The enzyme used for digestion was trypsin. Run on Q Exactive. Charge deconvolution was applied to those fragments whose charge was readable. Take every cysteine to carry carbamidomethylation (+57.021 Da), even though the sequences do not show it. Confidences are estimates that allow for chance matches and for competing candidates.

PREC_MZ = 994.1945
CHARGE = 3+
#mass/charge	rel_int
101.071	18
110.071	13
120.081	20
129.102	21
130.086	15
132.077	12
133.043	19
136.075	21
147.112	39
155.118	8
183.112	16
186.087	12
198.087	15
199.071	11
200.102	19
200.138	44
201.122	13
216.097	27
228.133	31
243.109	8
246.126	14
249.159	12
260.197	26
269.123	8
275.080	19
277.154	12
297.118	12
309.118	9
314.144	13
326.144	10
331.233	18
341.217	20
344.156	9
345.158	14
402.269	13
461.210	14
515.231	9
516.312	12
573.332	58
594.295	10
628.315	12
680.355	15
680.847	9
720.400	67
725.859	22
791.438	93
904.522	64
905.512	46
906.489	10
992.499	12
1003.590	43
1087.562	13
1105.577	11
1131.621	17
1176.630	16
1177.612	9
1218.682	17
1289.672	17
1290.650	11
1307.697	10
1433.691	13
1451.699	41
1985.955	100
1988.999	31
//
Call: NLLEQHGLSLANCLAQSQVLAFGNAAIK (99%)
Cleavages seen: 15 of 27
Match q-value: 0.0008
Residues the ladder does not order: N1-L2, E4-A11, N12-C13, L14-Q16, S17-Q18
Assigned peaks:
147.11: y1
260.20: y2
331.23: y3
402.27: y4
516.31: y5
573.33: y6
720.40: y7
791.44: y8
904.52: y9
1003.59: y10
1218.68: y12
228.13: b2
341.22: b3
1176.63: b11
725.86: b13++
129.10: y1-H2O
130.09: y1-NH3
1433.69: b13-NH3
200.14: a2
183.11: internal LS-H2O
186.09: internal AN
198.09: internal QS-H2O
200.10: internal AQ
201.12: internal LS
216.10: internal QS
243.11: internal GNA
275.08: internal NC
314.14: internal GNAA
326.14: internal QSQ-H2O
344.16: internal QSQ
345.16: internal CLA
101.07: Q immonium
110.07: H immonium
120.08: F immonium
133.04: C(cam) immonium